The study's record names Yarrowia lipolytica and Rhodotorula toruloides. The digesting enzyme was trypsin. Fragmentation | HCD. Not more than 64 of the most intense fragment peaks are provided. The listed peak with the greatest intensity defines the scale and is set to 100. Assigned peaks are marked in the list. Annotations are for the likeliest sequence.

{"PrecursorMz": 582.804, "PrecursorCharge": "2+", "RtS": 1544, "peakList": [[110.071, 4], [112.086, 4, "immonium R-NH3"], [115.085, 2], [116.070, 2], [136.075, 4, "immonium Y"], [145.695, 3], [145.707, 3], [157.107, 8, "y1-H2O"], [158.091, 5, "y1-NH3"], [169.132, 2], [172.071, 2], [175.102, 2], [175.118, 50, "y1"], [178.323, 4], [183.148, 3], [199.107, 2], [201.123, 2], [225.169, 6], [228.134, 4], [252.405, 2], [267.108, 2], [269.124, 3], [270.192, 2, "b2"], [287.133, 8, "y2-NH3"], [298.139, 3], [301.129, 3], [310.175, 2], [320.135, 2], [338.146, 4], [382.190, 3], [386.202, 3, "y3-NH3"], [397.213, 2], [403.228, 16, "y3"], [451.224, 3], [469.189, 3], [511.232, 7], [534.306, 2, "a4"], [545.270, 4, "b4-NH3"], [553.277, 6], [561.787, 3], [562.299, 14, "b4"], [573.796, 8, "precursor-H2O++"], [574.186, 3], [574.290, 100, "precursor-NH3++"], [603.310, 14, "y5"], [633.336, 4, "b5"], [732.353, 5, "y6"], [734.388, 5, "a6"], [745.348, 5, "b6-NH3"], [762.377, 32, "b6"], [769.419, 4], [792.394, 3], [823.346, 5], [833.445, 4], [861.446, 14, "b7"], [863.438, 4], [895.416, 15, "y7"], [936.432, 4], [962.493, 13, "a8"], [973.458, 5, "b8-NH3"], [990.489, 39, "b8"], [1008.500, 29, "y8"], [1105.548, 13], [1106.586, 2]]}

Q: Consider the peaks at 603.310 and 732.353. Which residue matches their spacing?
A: Gap of 129.043 observed, consistent with residue mass 129.043 for glutamate (E).

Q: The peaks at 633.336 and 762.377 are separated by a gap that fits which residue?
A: Measured gap 129.041 versus residue mass 129.043: a match to glutamate (E).

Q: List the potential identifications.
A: RLYEAEVER
Est. probability: 0.99
Competing matches: -

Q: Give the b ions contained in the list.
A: b2, b4, b5, b6, b7 and b8.

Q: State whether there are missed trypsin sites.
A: n = 1; after R1.

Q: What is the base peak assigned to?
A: m/z 574.290 corresponds to precursor-NH3++, i.e. the whole peptide after loss of ammonia.

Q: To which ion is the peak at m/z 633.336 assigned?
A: The ion at m/z 633.336 is b5, corresponding to the first 5 residues (RLYEA), charge 1+.